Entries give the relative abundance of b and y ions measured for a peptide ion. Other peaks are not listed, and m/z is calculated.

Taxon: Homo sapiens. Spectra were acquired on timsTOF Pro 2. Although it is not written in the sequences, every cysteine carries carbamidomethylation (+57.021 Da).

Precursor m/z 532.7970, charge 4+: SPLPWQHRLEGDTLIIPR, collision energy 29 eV
peak 272.172 / 11 [y2]
peak 385.256 / 31 [y3]
peak 395.229 / 26 [b4]
peak 498.340 / 100 [y4]
peak 501.767 / 22 [b8++]
peak 581.308 / 18 [b5]
peak 611.424 / 26 [y5]
peak 708.855 / 32 [b12++]
peak 709.367 / 28 [b6]
peak 712.472 / 6 [y6]
peak 759.378 / 54 [b13++]
peak 774.436 / 18 [y13++]
peak 846.426 / 6 [b7]
peak 867.476 / 10 [y14++]
peak 884.520 / 5 [y8]
peak 1126.647 / 10 [y10]

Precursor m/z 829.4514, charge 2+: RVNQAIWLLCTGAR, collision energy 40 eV
peak 370.220 / 11 [b3]
peak 564.256 / 100 [y5]
peak 569.315 / 46 [b5]
peak 682.399 / 45 [b6]
peak 790.424 / 11 [y7]
peak 1089.587 / 52 [y9]
peak 1094.647 / 12 [b9]
peak 1160.625 / 40 [y10]
peak 1402.726 / 41 [y12]
peak 1483.784 / 11 [b13]
peak 1501.794 / 12 [y13]

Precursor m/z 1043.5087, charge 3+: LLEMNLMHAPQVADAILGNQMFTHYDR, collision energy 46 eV
peak 356.218 / 68 [b3]
peak 590.268 / 65 [y4]
peak 601.301 / 14 [b5]
peak 639.820 / 100 [b11++]
peak 689.354 / 52 [b12++]
peak 691.316 / 70 [y5]
peak 691.320 / 60 [y11++]
peak 714.385 / 49 [b6]
peak 782.387 / 31 [b14++]
peak 783.380 / 30 [y13++]
peak 817.905 / 13 [b15++]
peak 838.384 / 29 [y6]
peak 845.426 / 13 [b7]
peak 874.447 / 32 [b16++]
peak 969.425 / 13 [y7]
peak 1038.502 / 31 [y18++]
peak 1053.522 / 60 [b9]
peak 1074.021 / 32 [y19++]
peak 1080.551 / 39 [b20++]
peak 1097.483 / 57 [y8]
peak 1264.612 / 48 [y22++]
peak 1268.548 / 14 [y10]
peak 1381.632 / 71 [y11]
peak 1451.675 / 36 [y25++]
peak 1494.716 / 18 [y12]
peak 1565.753 / 43 [y13]

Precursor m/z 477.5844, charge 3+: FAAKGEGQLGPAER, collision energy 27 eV
peak 219.113 / 41 [b2]
peak 290.150 / 12 [b3]
peak 304.162 / 14 [y2]
peak 375.199 / 46 [y3]
peak 418.245 / 11 [b4]
peak 472.251 / 32 [y4]
peak 475.266 / 29 [b5]
peak 529.273 / 100 [y5]
peak 571.302 / 20 [y11++]
peak 604.309 / 6 [b6]
peak 606.820 / 5 [y12++]
peak 628.817 / 19 [b13++]
peak 642.339 / 13 [y13++]
peak 642.357 / 21 [y6]
peak 661.330 / 33 [b7]
peak 770.416 / 22 [y7]
peak 789.389 / 24 [b8]
peak 827.437 / 7 [y8]
peak 956.480 / 22 [y9]
peak 1013.501 / 6 [y10]
peak 1141.596 / 22 [y11]

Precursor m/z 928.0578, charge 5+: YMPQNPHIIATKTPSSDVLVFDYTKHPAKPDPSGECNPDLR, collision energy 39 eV
peak 288.203 / 38 [y2]
peak 295.111 / 55 [b2]
peak 572.756 / 73 [y10++]
peak 614.326 / 100 [y5]
peak 742.844 / 48 [y13++]
peak 826.888 / 91 [y15++]
peak 1144.505 / 36 [y10]
peak 1149.034 / 43 [y20++]

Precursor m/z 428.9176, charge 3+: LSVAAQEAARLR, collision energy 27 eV
peak 288.203 / 14 [y2]
peak 422.243 / 24 [y7++]
peak 457.762 / 41 [y8++]
peak 493.281 / 78 [y9++]
peak 515.341 / 23 [y4]
peak 542.815 / 100 [y10++]
peak 586.331 / 69 [y11++]
peak 586.378 / 8 [y5]
peak 699.367 / 7 [b7]
peak 715.421 / 25 [y6]
peak 843.480 / 8 [y7]
peak 914.517 / 20 [y8]
peak 985.554 / 25 [y9]

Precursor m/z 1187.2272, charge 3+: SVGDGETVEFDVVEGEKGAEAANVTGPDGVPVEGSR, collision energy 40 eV
peak 545.220 / 100 [b6]
peak 585.791 / 92 [y12++]
peak 644.336 / 90 [y6]
peak 800.426 / 56 [y8]
peak 1012.506 / 31 [y10]
peak 1069.527 / 28 [y11]
peak 1088.998 / 68 [b22++]
peak 1170.575 / 100 [y12]
peak 1195.553 / 42 [b24++]
peak 1212.604 / 82 [y25++]
peak 1235.543 / 14 [b12]
peak 1246.077 / 58 [b25++]
peak 1274.588 / 72 [b26++]
peak 1334.611 / 35 [b13]
peak 1380.628 / 50 [b28++]
peak 1383.686 / 14 [y14]
peak 1408.173 / 18 [y28++]
peak 1458.673 / 35 [b30++]
peak 1463.654 / 17 [b14]
peak 1508.231 / 35 [y30++]
peak 1601.263 / 36 [y32++]

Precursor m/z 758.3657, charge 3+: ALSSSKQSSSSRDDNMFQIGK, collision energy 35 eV
peak 185.128 / 22 [b2]
peak 272.160 / 58 [b3]
peak 317.218 / 100 [y3]
peak 359.193 / 23 [b4]
peak 446.225 / 53 [b5]
peak 574.320 / 12 [b6]
peak 592.345 / 26 [y5]
peak 603.807 / 11 [b12++]
peak 661.321 / 24 [b13++]
peak 702.378 / 37 [b7]
peak 718.834 / 49 [b14++]
peak 775.856 / 41 [b15++]
peak 786.360 / 14 [y14++]
peak 789.410 / 37 [b8]
peak 837.429 / 13 [y7]
peak 841.376 / 28 [b16++]
peak 850.389 / 23 [y15++]
peak 914.436 / 40 [y16++]
peak 914.910 / 11 [b17++]
peak 952.456 / 48 [y8]
peak 957.952 / 53 [y17++]
peak 978.939 / 11 [b18++]
peak 1001.468 / 48 [y18++]
peak 1035.481 / 27 [b19++]
peak 1044.984 / 68 [y19++]
peak 1063.992 / 25 [b20++]
peak 1436.661 / 11 [b14]

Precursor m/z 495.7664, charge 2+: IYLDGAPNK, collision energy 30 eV
peak 277.155 / 100 [b2]
peak 390.239 / 18 [b3]
peak 486.267 / 73 [y5]
peak 505.266 / 71 [b4]
peak 601.294 / 71 [y6]
peak 877.441 / 95 [y8]

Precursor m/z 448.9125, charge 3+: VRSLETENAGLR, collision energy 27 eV
peak 256.177 / 23 [b2]
peak 288.203 / 26 [y2]
peak 343.209 / 49 [b3]
peak 343.695 / 30 [b6++]
peak 345.224 / 59 [y3]
peak 416.262 / 63 [y4]
peak 456.293 / 38 [b4]
peak 500.757 / 8 [b9++]
peak 530.305 / 100 [y5]
peak 545.280 / 6 [y10++]
peak 585.336 / 41 [b5]
peak 623.331 / 15 [y11++]
peak 659.347 / 55 [y6]
peak 686.383 / 27 [b6]
peak 760.395 / 13 [y7]
peak 815.426 / 25 [b7]
peak 929.469 / 13 [b8]

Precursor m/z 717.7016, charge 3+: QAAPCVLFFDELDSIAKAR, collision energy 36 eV
peak 271.140 / 49 [b3]
peak 368.193 / 39 [b4]
peak 374.251 / 73 [y3]
peak 380.719 / 70 [y7++]
peak 437.261 / 82 [y8++]
peak 445.288 / 44 [y4]
peak 501.783 / 53 [y9++]
peak 558.372 / 35 [y5]
peak 559.296 / 14 [y10++]
peak 627.292 / 29 [b6]
peak 632.830 / 100 [y11++]
peak 645.404 / 73 [y6]
peak 706.364 / 97 [y12++]
peak 740.376 / 11 [b7]
peak 760.431 / 44 [y7]
peak 762.906 / 22 [y13++]
peak 812.441 / 33 [y14++]
peak 873.515 / 30 [y8]
peak 892.456 / 11 [y15++]
peak 940.982 / 73 [y16++]
peak 1002.558 / 11 [y9]
peak 1117.585 / 23 [y10]
peak 1264.653 / 24 [y11]
peak 1411.722 / 14 [y12]
peak 1623.874 / 23 [y14]

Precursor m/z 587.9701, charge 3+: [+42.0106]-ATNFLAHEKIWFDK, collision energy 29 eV
peak 262.140 / 100 [y2]
peak 409.208 / 97 [y3]
peak 476.214 / 38 [b4]
peak 551.788 / 95 [y8++]
peak 587.306 / 78 [y9++]
peak 595.287 / 17 [y4]
peak 643.848 / 69 [y10++]
peak 708.372 / 15 [y5]
peak 717.382 / 38 [y11++]
peak 774.404 / 49 [y12++]
peak 824.928 / 40 [y13++]
peak 836.466 / 18 [y6]
peak 965.509 / 15 [y7]
peak 1102.568 / 38 [y8]
peak 1173.605 / 42 [y9]
peak 1433.758 / 18 [y11]

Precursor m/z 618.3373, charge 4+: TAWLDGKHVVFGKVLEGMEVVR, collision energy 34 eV
peak 373.256 / 49 [y3]
peak 410.205 / 61 [y7++]
peak 502.298 / 64 [y4]
peak 580.329 / 78 [y10++]
peak 633.339 / 47 [y5]
peak 690.360 / 89 [y6]
peak 720.393 / 32 [b13++]
peak 731.908 / 56 [y13++]
peak 772.399 / 28 [b7]
peak 781.442 / 32 [y14++]
peak 819.403 / 100 [y7]
peak 849.972 / 28 [y15++]
peak 932.487 / 51 [y8]
peak 1008.526 / 14 [b9]
peak 1031.555 / 64 [y9]
peak 1159.650 / 31 [y10]
peak 1311.684 / 14 [b12]
peak 1462.809 / 58 [y13]

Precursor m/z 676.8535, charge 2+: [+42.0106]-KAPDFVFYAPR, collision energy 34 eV
peak 506.272 / 53 [y4]
peak 653.341 / 88 [y5]
peak 752.409 / 27 [y6]
peak 847.435 / 11 [b7]
peak 899.477 / 46 [y7]
peak 1014.504 / 51 [y8]
peak 1111.557 / 100 [y9]
peak 1182.594 / 14 [y10]